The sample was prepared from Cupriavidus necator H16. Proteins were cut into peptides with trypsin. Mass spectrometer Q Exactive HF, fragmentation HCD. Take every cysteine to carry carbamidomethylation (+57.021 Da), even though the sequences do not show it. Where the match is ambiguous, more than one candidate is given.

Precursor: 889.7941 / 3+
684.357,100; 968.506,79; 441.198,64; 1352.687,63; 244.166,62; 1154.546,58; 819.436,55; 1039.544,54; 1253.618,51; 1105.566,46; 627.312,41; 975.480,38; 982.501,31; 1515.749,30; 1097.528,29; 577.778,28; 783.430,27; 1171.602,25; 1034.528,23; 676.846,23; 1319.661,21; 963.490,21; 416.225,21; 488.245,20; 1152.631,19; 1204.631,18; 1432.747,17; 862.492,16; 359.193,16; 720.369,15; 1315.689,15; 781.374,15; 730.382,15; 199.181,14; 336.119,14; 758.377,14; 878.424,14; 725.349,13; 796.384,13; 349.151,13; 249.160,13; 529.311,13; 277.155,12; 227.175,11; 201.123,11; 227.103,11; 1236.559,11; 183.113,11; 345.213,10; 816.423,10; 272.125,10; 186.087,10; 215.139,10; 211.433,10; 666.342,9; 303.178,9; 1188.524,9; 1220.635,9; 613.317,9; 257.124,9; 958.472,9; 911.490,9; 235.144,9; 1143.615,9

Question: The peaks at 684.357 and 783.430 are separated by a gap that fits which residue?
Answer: Between the peaks lies a gap of 99.073, matching valine (V), for which the residue mass is 99.068.

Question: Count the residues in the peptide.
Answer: 24 residues.

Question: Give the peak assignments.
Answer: 244.166: y2, 359.193: y3, 684.357: y6, 783.430: y7, 911.490: y8, 968.506: y9, 1039.544: y10, 1152.631: y11, 1315.689: y12, 720.369: b6, 819.436: b7, 982.501: b8, 1097.528: b9, 1154.546: b10, 577.778: b10++, 1253.618: b11, 627.312: b11++, 1352.687: b12, 676.846: b12++, 1515.749: b13, 758.377: b13++, 1105.566: b20++, 666.342: y6-H2O, 183.113: internal LS-H2O, 186.087: internal GQ, 201.123: internal LS, 227.103: internal PE, 249.160: internal YL-CO, 257.124: internal AGQ, 272.125: internal N[Deamidated]GV, 277.155: internal YL, 336.119: internal YN[Deamidated]G, 441.198: internal PEVD

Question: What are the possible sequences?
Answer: RLSEYAVYN[Deamidated]GVVYLAGQVPEVDPK
P(correct): 99%